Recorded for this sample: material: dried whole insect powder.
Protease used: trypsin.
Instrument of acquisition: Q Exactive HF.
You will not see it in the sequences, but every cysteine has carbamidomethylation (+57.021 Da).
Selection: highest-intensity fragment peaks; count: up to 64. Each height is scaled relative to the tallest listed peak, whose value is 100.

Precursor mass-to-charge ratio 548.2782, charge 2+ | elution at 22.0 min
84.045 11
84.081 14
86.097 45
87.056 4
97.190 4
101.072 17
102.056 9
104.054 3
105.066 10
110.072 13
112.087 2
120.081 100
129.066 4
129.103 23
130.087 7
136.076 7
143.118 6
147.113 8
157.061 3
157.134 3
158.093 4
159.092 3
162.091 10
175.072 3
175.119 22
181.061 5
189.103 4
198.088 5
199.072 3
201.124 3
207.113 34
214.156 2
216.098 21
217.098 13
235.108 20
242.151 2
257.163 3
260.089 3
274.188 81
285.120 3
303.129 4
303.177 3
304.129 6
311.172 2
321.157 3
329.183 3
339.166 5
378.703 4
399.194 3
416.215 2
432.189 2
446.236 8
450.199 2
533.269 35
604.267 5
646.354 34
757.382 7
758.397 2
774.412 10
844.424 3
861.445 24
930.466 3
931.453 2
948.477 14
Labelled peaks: 84.045 Q-17 immonium, 86.097 L/I immonium, 101.072 Q immonium, 112.087 R-17 immonium, 120.081 F immonium, 157.061 internal SS-18, 158.093 y1-17, 175.072 internal SS, 175.119 y1, 198.088 internal SQ-18, 201.124 internal LS, 207.113 a2, 214.156 internal QL-28, 216.098 internal SQ, 217.098 b2-18, 235.108 b2, 242.151 internal QL, 257.163 y2-17, 260.089 internal SGD, 274.188 y2, 285.120 internal SSQ-18, 303.129 internal SSQ, 304.129 b3-18, 311.172 internal SQL-18, 329.183 internal SQL, 378.703 y7-18(2+), 416.215 internal SSQL, 432.189 b4-18, 446.236 y4, 450.199 b4, 533.269 y5, 646.354 y6, 757.382 y7-17, 774.412 y7, 844.424 y8-17, 861.445 y8, 930.466 y9-18, 931.453 y9-17, 948.477 y9
Leading candidate: FSSQLSGDVR 99%
Mods: none
Chemical formula: C46H74N14O17
Theoretical neutral mass: 1094.5356 Da
Explained intensity: 78%
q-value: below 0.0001
Neutral mass: 1094.542 Da